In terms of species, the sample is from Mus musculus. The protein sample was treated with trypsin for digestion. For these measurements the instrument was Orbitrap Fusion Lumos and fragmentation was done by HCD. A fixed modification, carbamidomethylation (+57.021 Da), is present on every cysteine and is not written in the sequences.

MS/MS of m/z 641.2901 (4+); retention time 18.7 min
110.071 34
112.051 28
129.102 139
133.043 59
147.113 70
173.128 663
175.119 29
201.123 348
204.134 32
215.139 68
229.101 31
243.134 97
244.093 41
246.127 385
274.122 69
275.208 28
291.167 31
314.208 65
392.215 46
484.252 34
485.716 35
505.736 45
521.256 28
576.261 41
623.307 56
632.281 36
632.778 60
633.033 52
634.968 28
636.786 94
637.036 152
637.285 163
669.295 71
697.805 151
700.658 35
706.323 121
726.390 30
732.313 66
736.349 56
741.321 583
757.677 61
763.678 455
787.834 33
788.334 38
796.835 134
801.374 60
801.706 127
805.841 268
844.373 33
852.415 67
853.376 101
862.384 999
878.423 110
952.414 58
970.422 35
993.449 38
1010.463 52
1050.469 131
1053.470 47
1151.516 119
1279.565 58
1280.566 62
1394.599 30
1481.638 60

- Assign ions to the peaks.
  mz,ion
147.113,y1 +K
204.134,y2 +G
291.167,y3 +S
392.215,y4 +T
521.256,y5 +E
736.349,y7 +NT
952.414,y9 +SE
1053.470,y10 +T
1279.565,y12 +PE
706.323,y19 3+
763.678,y21 3+ +GD
801.374,y22 3+ +L
274.122,b2 +CL
129.102,y1-H2O
1050.469,y19-NH3 2+
133.043,a1
246.127,a2
636.786,p-H2O 4+
637.036,p-NH3 4+
110.071,immonium H
637.285,p-NH3 4+ iso1
801.706,y22 3+ iso1
1280.566,y12 iso1

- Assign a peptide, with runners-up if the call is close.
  {"CLGDSRHEAEKPETSENTETSGK": "very strong"}

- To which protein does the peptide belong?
  LIM domain and actin-binding protein 1 (Lima1, Q9ERG0), residues 164 to 186.

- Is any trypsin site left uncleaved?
  1, C-terminal to R6.

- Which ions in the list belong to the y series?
  y1, y2, y3, y4, y5, y7, y9, y10, y12, y19, y21 and y22.